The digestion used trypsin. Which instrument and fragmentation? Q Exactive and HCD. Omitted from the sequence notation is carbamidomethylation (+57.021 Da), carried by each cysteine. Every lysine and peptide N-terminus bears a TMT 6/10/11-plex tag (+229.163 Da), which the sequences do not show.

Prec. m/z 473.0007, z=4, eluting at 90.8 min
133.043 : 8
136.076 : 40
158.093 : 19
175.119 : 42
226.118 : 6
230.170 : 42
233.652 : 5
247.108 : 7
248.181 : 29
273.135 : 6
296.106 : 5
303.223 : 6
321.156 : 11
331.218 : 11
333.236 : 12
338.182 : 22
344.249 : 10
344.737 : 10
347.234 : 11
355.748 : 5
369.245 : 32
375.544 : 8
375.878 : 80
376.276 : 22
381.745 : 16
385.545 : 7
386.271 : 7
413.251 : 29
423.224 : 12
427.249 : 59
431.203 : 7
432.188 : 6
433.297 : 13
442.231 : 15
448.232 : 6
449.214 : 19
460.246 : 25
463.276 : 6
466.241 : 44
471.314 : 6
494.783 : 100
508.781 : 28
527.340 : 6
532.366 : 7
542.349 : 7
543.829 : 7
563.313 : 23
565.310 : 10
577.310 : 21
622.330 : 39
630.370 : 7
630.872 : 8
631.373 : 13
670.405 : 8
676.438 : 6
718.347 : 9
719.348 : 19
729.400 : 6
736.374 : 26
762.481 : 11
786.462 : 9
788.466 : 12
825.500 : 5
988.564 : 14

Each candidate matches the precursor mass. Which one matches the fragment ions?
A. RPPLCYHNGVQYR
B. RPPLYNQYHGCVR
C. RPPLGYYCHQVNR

Option A: RPPLCYHNGVQYR. Match counts for b and y ions: 13 for A, 3 for B and 3 for C.

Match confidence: 0.99
Annotated peaks: imm(C(cam)) 133.043, imm(Y) 136.076, y1-NH3 158.093, y1 175.119, cleaved tag 230.170, b2-NH3^2 233.652, y2-NH3 321.156, y2 338.182, b4^2 347.234, b1 386.271, b8^3 423.224, b5^2 427.249, b9^3 442.231, y3-H2O 448.232, y3-NH3 449.214, y3 466.241, b6^2 508.781, y4 565.310, b7^2 577.310, y5 622.330, b4-NH3 676.438, y6-NH3 719.348, y6 736.374